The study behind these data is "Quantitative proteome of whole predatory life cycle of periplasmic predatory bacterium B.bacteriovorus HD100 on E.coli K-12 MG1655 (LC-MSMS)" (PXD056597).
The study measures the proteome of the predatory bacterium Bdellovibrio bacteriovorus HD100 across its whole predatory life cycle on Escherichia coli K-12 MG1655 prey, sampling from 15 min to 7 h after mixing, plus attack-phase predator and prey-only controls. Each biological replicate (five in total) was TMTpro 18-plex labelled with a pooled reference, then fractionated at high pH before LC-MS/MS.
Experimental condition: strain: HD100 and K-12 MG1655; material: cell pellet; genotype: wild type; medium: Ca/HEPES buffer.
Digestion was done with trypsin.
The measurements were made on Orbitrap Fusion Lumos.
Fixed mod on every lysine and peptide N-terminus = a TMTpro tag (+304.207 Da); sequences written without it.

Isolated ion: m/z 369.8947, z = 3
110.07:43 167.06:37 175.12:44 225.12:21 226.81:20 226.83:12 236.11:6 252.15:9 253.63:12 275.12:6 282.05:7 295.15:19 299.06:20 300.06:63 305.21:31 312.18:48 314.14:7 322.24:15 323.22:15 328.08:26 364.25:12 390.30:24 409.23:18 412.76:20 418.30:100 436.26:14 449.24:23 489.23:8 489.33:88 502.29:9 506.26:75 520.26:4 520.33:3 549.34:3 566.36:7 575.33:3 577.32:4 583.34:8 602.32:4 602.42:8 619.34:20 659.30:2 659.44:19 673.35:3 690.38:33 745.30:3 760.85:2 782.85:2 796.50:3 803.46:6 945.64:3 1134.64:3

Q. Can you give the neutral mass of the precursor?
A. Take the m/z, subtract 1.00728, multiply what remains by 3, and you get 1106.662 Da.

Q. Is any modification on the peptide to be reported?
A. No, none to report.

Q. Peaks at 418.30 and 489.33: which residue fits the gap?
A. For a gap of 71.03, the match is alanine (A), with residue mass 71.04.

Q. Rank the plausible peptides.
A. IALGHHR
Conf.: 95%

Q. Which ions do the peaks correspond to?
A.
175.12: y1
312.18: y2
449.24: y3
225.12: y3^2
506.26: y4
253.63: y4^2
619.34: y5
690.38: y6
418.30: b1
489.33: b2
602.42: b3
659.44: b4
796.50: b5
295.15: y2-NH3
489.23: y4-NH3
602.32: y5-NH3
673.35: y6-NH3
390.30: a1
275.12: internal HH
110.07: Imm-H
305.21: tag ion